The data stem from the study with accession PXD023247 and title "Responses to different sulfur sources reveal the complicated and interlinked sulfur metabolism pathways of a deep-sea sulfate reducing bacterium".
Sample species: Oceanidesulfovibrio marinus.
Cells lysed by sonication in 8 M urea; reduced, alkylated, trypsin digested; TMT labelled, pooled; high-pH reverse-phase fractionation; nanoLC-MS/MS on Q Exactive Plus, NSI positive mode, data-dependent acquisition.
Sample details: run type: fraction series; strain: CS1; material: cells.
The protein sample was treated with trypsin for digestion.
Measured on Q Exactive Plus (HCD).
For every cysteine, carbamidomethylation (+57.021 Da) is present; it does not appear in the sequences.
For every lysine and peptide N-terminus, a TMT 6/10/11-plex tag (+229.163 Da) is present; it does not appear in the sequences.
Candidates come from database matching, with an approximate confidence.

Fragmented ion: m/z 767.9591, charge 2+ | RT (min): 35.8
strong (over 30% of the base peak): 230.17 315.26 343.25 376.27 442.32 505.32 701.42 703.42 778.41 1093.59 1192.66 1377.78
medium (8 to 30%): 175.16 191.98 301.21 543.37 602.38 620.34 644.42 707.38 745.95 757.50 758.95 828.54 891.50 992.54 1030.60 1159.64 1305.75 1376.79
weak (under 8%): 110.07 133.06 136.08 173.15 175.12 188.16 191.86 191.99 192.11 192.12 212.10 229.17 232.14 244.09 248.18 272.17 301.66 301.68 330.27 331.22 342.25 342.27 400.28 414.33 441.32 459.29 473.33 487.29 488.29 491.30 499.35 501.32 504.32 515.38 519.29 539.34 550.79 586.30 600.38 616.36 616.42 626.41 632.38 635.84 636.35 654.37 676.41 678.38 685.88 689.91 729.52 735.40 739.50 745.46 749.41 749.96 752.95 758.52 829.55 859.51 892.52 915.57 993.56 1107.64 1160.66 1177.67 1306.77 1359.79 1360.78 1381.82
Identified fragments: y1 +K 376.27, y2 +E 505.32, y3 +D 620.34, y4 +S 707.38, y5 +A 778.41, y6 +L 891.50, y7 +T 992.54, y8 +T 1093.59, y9 +V 1192.66, b1 +I 343.25, b2 +V 442.32, b3 +T 543.37, b4 +T 644.42, b5 +L 757.50, b6 +A 828.54, b7 +S 915.57, b8 +D 1030.60, b9 +E 1159.64, y2-NH3 488.29, b4-H2O 626.41, a1 315.26, a2 414.33, a3 515.38, a4 616.42, precursor-H2O 2+ 758.95, tag ion 230.17
First choice: IVTTLASDEK
Probability: 99%
Modified residues: only the fixed ones
Error: +1.1 ppm
Bond coverage: 9 of 9
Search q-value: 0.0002
From protein: Tripartite tricarboxylate transporter substrate binding protein (DQK91_05190, A0A6P1ZKE3)
Location: 49-58
Protein's organism: Oceanidesulfovibrio marinus
Measured neutral mass: 1533.904 Da